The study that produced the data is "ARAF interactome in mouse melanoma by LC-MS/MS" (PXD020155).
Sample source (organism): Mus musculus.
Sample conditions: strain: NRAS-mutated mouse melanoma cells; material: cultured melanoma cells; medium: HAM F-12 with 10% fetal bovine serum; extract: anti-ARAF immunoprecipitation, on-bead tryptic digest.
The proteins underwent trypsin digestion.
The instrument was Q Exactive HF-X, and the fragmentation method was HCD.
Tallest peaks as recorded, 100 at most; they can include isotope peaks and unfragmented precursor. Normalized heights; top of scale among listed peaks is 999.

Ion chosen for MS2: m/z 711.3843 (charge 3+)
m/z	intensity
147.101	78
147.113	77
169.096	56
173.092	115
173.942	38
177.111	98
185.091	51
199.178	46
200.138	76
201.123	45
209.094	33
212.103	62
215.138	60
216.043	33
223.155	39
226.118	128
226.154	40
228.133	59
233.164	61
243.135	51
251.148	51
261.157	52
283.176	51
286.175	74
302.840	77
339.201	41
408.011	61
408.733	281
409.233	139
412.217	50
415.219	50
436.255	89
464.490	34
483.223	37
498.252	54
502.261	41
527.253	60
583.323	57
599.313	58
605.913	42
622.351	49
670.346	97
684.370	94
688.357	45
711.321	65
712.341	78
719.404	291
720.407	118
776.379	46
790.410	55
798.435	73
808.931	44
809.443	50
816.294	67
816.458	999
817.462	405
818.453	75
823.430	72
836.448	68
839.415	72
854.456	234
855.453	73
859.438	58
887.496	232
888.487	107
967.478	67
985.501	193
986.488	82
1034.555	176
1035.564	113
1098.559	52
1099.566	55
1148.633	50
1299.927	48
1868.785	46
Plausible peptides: {"TALETPALGMLFAPPGALYAK": "near certain"}
Mods: none
Explained intensity: 65%
Backbone bonds with an ion: 11 of 20
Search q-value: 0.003
Protein match: 3'-5' exoribonuclease HELZ2 (Helz2, E9QAM5)
Order not shown by the fragments: T1-A2, T5-G9, G16-A20
Annotated peaks:
| m/z | ion |
|---|---|
| 816.458 | y8 |
| 817.462 | y8 M+1 |
| 719.404 | y7 |
| 408.733 | y8++ |
| 854.456 | b9 |
| 887.496 | y9 |
| 985.501 | b10 |
| 1034.555 | y10 |
| 409.233 | y8++ M+1 |
| 226.118 | PGA internal |
| 720.407 | y7 M+1 |
| 173.092 | b2 |
| 1035.564 | y10 M+1 |
| 436.255 | PPGAL internal |
| 147.113 | y1 |
| 200.138 | y2-H2O |
| 286.175 | b3 |
| 855.453 | b9 M+1 |
| 836.448 | b9-H2O |
| 967.478 | b10-H2O |
| 233.164 | LF-CO internal |
| 215.138 | LE-CO internal |
| 599.313 | PPGALY internal |
| 583.323 | PALGML internal |
| 169.096 | PA internal |
| 498.252 | b5-H2O |
| 261.157 | LF internal |
| 243.135 | LE internal |
| 415.219 | b4 |
| 622.351 | y6 |
| 201.123 | y2-NH3 |
| 339.201 | PALG internal |
| 502.261 | PGALY internal |